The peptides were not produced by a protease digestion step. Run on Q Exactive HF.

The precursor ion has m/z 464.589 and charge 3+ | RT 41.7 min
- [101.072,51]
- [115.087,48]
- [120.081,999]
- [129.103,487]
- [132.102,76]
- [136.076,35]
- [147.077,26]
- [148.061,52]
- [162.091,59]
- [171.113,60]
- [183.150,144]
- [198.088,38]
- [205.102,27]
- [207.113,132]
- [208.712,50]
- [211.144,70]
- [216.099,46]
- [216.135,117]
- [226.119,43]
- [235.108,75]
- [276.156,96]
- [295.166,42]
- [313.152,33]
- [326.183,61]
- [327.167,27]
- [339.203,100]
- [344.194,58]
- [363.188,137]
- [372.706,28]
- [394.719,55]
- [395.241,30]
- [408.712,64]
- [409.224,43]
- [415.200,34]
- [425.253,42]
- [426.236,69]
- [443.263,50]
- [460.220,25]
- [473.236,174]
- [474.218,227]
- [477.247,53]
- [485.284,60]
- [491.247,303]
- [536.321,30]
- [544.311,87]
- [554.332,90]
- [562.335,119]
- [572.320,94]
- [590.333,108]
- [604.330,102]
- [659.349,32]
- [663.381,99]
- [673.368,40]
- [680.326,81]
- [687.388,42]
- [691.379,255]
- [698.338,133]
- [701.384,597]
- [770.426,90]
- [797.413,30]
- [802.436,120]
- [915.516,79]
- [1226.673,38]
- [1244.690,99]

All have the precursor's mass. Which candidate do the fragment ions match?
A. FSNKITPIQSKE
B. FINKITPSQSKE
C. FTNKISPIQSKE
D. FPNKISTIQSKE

A

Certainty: 0.99
Peak labels: 101.072 (Q immonium), 120.081 (F immonium), 148.061 (y1), 183.150 (internal PI-CO), 198.088 (internal QS-H2O), 207.113 (a2), 211.144 (internal PI), 216.099 (internal QS), 216.135 (internal SK), 235.108 (b2), 276.156 (y2), 326.183 (internal QSK-H2O), 339.203 (internal PIQ), 344.194 (internal QSK), 363.188 (y3), 394.719 (b7²⁺), 426.236 (internal PIQS), 443.263 (internal SNKI), 460.220 (b4-NH3), 473.236 (y4-H2O), 474.218 (y4-NH3), 477.247 (b4), 491.247 (y4), 554.332 (internal PIQSK), 562.335 (a5), 572.320 (b5-H2O), 590.333 (b5), 604.330 (y5), 663.381 (a6), 673.368 (b6-H2O), 691.379 (b6), 701.384 (y6), 770.426 (b7-H2O), 802.436 (y7), 915.516 (y8)